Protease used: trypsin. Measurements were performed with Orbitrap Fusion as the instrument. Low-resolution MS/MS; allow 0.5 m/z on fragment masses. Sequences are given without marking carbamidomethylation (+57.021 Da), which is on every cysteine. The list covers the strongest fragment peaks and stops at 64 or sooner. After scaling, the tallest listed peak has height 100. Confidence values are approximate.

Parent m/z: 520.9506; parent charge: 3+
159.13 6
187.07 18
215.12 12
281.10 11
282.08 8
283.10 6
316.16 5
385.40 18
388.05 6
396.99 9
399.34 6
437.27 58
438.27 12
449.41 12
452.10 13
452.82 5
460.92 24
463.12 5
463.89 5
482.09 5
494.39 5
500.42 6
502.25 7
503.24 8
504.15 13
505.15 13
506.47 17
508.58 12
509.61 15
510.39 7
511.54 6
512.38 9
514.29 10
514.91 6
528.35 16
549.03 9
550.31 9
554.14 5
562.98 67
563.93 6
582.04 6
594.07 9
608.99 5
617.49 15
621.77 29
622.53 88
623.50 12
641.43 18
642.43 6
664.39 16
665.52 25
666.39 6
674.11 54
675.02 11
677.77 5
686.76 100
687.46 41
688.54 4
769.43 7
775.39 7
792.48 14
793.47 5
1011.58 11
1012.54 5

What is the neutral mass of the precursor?
The neutral mass is 1559.830 Da, from (m/z − 1.00728) × 3.

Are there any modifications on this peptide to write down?
Negative.

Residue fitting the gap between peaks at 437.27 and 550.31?
The gap is 113.04, which matches leucine or isoleucine (L/I), residue mass 113.08.

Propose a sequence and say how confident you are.
TLLAEIQQNLFDR
ID confidence: 0.99
Competing matches: none

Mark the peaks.
| m/z | ion |
|---|---|
| 215.12 | b2 |
| 385.40 | b7^2 |
| 396.99 | y6^2 |
| 399.34 | b4 |
| 437.27 | y3 |
| 438.27 | y3 M+1 |
| 449.41 | b8^2 |
| 460.92 | y7^2 |
| 506.47 | b9^2 |
| 528.35 | b5 |
| 550.31 | y4 |
| 562.98 | b10^2 |
| 582.04 | y9^2 |
| 617.49 | y10^2 |
| 641.43 | b6 |
| 642.43 | b6 M+1 |
| 664.39 | y5 |
| 674.11 | y11^2 |
| 769.43 | b7 |
| 775.39 | y6-NH3 |
| 792.48 | y6 |
| 793.47 | y6 M+1 |
| 1011.58 | b9 |
| 1012.54 | b9 M+1 |

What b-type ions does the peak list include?
b2, b4, b5, b6, b7, b8, b9 and b10.

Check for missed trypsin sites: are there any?
Count: 0.

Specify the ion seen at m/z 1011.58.
Ion: b9. m/z: 1011.58. Corresponds to the first 9 residues (TLLAEIQQN), charge 1+.

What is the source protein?
Proline--tRNA ligase (proS, A0AAC9W351), residues 386 to 398.